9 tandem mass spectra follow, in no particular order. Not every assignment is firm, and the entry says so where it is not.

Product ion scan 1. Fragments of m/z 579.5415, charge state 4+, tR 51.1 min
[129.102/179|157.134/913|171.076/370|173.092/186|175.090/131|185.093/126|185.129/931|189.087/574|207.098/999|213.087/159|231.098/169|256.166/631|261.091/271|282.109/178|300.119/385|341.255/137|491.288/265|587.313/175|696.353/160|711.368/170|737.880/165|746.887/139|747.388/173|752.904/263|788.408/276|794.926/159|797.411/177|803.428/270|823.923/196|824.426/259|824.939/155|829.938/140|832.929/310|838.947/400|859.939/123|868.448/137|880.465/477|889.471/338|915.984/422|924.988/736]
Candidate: LAALGKDKGKYTEETATAMETS [0.90]
Intensity explained: 63%
Protein: 60S ribosomal protein L26 (LOC113505833, A0A7E5WUF4)
Peptide ends: one end was not made by the enzyme
Peak annotations: 157.134 [a2+], 173.092 [int TA], 185.129 [b2+], 189.087 [y2-H2O+], 207.098 [y2+], 213.087 [int TE-H2O], 231.098 [int TE], 256.166 [b3+], 261.091 [int ME], 752.904 [b14++], 803.428 [b15++], 829.938 [b16-H2O++], 838.947 [b16++], 880.465 [b17-H2O++], 889.471 [b17++], 915.984 [b18-H2O++], 924.988 [b18++]

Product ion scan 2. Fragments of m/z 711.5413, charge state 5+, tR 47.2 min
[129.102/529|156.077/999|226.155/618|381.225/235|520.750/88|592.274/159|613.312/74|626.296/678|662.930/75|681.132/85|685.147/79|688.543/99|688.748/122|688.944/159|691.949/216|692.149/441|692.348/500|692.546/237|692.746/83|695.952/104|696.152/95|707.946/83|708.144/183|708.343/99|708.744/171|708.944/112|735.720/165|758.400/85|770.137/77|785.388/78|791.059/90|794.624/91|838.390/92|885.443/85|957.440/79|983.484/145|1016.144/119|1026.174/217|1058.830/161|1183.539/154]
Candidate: DEWRPAERQT(ph)PTKPKDNLKPEGDFEQPKH [0.80]
Peak annotations: 156.077 [y1+], 226.155 [int KP], 381.225 [y3+], 520.750 [b8++], 592.274 [y10++], 626.296 [b10-H3PO4++], 688.543 [y28^5], 688.748 [y28^5 iso1], 688.944 [y28^5 iso2], 691.949 [prec-H3PO4^5], 692.149 [prec-H3PO4^5 iso1], 692.348 [prec-H3PO4^5 iso2], 692.546 [prec-H3PO4^5 iso3], 707.946 [prec-H2O^5], 708.144 [prec-NH3^5], 708.343 [prec-NH3^5 iso1], 735.720 [y19+++], 785.388 [y6+], 791.059 [b19+++], 838.390 [b13++], 957.440 [y8+], 1183.539 [y10+]

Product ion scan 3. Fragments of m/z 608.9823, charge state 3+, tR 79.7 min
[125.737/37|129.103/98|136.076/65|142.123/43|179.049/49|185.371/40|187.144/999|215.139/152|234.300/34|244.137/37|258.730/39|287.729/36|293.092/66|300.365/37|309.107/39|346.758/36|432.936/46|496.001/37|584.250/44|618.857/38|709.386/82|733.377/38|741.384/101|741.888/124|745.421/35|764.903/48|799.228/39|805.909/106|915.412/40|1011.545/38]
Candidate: TIEPSLRILAM(ox)KYNC(cam) [0.90]
Intensity explained: 70%
Protein: Ubiquitin-ribosomal protein eL40 fusion protein (LOC113497311, A0A7E5VWF0)
Peptide ends: one end was not made by the enzyme
Peak annotations: 136.076 [immonium Y], 179.049 [y1+], 187.144 [a2+], 215.139 [b2+], 293.092 [y2+], 584.250 [y4+], 709.386 [y12-CH4SO++], 741.384 [y12++], 741.888 [y12++ iso1], 805.909 [y13++], 915.412 [y7+]

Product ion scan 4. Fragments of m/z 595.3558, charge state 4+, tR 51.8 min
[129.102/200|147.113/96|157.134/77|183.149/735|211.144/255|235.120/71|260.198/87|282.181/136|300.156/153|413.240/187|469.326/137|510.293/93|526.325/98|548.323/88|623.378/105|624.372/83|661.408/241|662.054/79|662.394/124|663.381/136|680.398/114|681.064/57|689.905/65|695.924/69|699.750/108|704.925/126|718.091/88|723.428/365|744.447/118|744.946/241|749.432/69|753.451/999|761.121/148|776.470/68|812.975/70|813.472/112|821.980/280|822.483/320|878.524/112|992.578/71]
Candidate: PLAIDLLHPSPASEKRKHKLK [0.99]
Intensity explained: 84%
Protein: 40S ribosomal protein S27 (LOC113499356, A0A7E5W4Q2)
Peptide ends: one end was not made by the enzyme
Peak annotations: 129.102 [y1-H2O+], 147.113 [y1+], 183.149 [a2+], 211.144 [b2+], 235.120 [int HP], 260.198 [y2+], 282.181 [b3+], 300.156 [int AID], 413.240 [int LAID], 469.326 [y7++], 510.293 [b5+], 548.323 [y14+++], 623.378 [b6+], 661.408 [y11++], 662.054 [y17+++], 662.394 [y17+++ iso1], 695.924 [y12-H2O++], 699.750 [y18+++], 704.925 [y12++], 723.428 [y19+++], 744.447 [y13-H2O++], 753.451 [y13++], 761.121 [y20+++], 812.975 [y14-H2O++], 813.472 [y14-NH3++], 821.980 [y14++], 822.483 [y14++ iso1], 878.524 [y15++], 992.578 [y17++]

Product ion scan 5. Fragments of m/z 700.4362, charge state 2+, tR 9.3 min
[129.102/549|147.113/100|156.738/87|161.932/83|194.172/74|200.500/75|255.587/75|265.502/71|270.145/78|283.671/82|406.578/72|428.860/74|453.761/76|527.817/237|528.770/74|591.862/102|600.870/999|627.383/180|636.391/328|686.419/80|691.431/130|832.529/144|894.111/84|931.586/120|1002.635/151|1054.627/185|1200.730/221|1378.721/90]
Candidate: KAPTAVKETKAKK [0.99]
Intensity explained: 78%
Protein: 60S ribosomal protein L13 (LOC113497028, A0A7E5VV98)
Peptide ends: one end was not made by the enzyme
Peak annotations: 129.102 [y1-H2O+], 147.113 [y1+], 270.145 [int APT], 527.817 [b10++], 591.862 [y11-H2O++], 600.870 [y11++], 627.383 [b12++], 636.391 [y12++], 686.419 [y6-H2O+], 691.431 [prec-H2O++], 832.529 [y7+], 931.586 [y8+], 1002.635 [y9+], 1054.627 [b10+], 1200.730 [y11+]

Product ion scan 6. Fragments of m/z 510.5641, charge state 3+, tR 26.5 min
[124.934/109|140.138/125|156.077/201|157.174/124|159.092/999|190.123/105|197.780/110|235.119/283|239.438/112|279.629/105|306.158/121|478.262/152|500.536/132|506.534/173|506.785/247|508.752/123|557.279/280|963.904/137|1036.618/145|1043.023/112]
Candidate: DDWPHAHLHHQH [0.90]
Intensity explained: 54%
Protein: Ankyrin repeat domain-containing protein 17 isoform X1 (LOC113496677, A0A7E5VUF2)
Peptide ends: one end was not made by the enzyme
Peak annotations: 156.077 [y1+], 159.092 [immonium W], 235.119 [int PH], 279.629 [y4++], 306.158 [int PHA], 508.752 [y8++], 557.279 [y9++]

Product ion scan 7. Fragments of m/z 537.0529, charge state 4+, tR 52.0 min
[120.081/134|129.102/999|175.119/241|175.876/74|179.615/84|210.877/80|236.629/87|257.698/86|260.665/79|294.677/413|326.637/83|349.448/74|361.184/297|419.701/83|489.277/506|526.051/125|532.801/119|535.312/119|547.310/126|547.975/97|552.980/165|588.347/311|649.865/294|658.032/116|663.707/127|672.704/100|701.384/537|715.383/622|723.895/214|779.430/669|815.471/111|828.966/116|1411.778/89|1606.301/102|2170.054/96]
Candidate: LSGRETIARVTGGMKVKADR [0.90]
Intensity explained: 51%
Protein: 40S ribosomal protein S14 (LOC113500782, A0A7E5WBC0)
Peptide ends: one end was not made by the enzyme
Peak annotations: 175.119 [y1+], 236.629 [y4-NH3++], 294.677 [y5++], 361.184 [y3+], 489.277 [y4+], 532.801 [prec-NH3++++], 552.980 [b16+++], 588.347 [y5+], 649.865 [b13++], 715.383 [b14++], 779.430 [b15++], 828.966 [b16++]

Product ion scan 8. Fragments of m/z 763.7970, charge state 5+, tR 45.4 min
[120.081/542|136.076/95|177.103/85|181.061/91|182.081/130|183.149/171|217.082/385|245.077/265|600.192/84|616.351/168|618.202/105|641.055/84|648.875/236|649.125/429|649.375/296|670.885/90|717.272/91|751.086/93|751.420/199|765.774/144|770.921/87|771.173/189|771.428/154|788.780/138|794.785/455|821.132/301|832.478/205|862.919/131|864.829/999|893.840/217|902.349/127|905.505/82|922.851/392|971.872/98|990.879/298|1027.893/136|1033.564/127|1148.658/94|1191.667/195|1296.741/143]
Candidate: DEN(deam)GNSVQGFSSPLSGSSQHKKPRRKKSSKNETVI [0.70]; or DENGN(deam)SVQGFSSPLSGSSQHKKPRRKKSSKNETVI [0.15]
Too few site-determining ions to place the modification firmly.
Peak annotations (first sequence): 120.081 [immonium F], 217.082 [a2+], 245.077 [b2+], 600.192 [b6-H2O+], 618.202 [b6+], 717.272 [b7+], 765.774 [y20+++], 794.785 [y21+++], 832.478 [y22+++], 864.829 [y23+++], 893.840 [y24+++], 902.349 [b9+], 922.851 [y25+++], 971.872 [y26+++], 990.879 [y27+++], 1033.564 [y28+++], 1191.667 [y21++], 1296.741 [y23++]

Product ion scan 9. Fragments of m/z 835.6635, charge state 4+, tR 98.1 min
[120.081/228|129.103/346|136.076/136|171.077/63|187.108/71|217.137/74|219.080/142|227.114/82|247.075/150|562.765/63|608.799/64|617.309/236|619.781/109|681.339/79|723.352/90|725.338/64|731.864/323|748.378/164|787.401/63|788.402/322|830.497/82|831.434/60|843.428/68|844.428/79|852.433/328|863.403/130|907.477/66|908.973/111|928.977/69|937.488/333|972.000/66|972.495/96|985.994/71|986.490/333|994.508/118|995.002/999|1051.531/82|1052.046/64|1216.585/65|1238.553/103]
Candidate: DMLKM(ox)LDFNNIN(deam)GLQLTQPATQGGYGGRRN [0.75]; or DMLKM(ox)LDFNNINGLQLTQPATQGGYGGRRN with an M+1 precursor [0.15]
A deamidated peptide is hard to tell from a heavier isotope of the unmodified one.
Protein: Small ribosomal subunit protein eS17 (LOC113506555, A0A7E5WY31)
Peak annotations (first sequence): 120.081 [immonium F], 136.076 [immonium Y], 187.108 [y5+++], 219.080 [a2+], 247.075 [b2+], 562.765 [b9++], 608.799 [y12-NH3++], 617.309 [y12++], 619.781 [b10++], 681.339 [y13++], 723.352 [y14-NH3++], 731.864 [y14++], 748.378 [b6+], 788.402 [y15++], 843.428 [y16-H2O++], 852.433 [y16++], 863.403 [b7+], 908.973 [y17++], 928.977 [y18-NH3++], 937.488 [y18++], 985.994 [y19-H2O++], 986.490 [y19-NH3++], 995.002 [y19++], 1051.531 [y20++], 1216.585 [y12-NH3+], 1238.553 [b10+]

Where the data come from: Derived from Trichoplusia ni. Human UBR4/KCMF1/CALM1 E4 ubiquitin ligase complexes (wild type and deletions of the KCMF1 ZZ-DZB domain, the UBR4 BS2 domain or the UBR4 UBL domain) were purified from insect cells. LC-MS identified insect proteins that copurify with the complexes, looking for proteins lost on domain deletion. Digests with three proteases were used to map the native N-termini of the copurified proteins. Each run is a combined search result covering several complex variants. Conditions of this sample: strain: High Five cells; material: purified recombinant human UBR4/KCMF1/CALM1 complex with copurified insect proteins; extract: HisTrap affinity and size-exclusion purification. Protease: Asp-N. Acquisition: HCD on Orbitrap Exploris 480.